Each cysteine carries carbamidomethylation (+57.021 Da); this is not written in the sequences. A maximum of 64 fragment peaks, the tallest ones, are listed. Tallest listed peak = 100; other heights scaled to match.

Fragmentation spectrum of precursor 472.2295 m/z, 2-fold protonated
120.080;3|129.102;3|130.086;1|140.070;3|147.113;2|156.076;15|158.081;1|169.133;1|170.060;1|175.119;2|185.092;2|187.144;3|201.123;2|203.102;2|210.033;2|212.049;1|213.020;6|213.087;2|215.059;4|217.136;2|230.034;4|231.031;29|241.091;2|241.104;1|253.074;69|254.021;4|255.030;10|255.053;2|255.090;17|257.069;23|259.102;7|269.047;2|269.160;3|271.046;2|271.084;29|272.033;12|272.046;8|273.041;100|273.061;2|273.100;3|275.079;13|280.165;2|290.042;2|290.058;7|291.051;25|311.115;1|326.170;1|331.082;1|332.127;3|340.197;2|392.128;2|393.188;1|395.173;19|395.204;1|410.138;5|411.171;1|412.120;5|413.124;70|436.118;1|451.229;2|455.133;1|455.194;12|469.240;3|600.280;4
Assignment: ETLMEALH
Probability: 85%
Other contenders: something else 15%
Molecular formula: C40H66N10O14S | Precursor mass error: -3.8 ppm | Observed mass: 942.444 Da | Termini: one end was not made by the enzyme | Residues the ladder does not order: E1-L3
Marked peaks:
y1	156.076
a2	203.102
b2-H2O	213.087
y2	269.160
b3-H2O	326.170
y3	340.197
y4-H2O	451.229
y4	469.240
y5	600.280

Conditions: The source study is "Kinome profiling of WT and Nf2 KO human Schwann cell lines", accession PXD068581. Sample origin: Homo sapiens. Kinome profiling of an immortalized human Schwann cell line (02.3 2lambda) comparing a control line with three NF2 knockout clones generated by CRISPR-Cas9, to find kinases altered by NF2 loss in schwannoma models. Kinases were enriched by multiplexed inhibitor beads and measured by LC-MS/MS. Sample details: strain: hTERT ipn02.3 2lambda Schwann cell line; material: cultured Schwann cells; genotype: NF2 knockout; clone: NF2 knockout clone 3; medium: DMEM with 10% fetal bovine serum; extract: multiplexed kinase inhibitor bead (MIB) enrichment. Protease for the digest: trypsin. The measurements used Q Exactive HF as the mass spectrometer and HCD for fragmentation.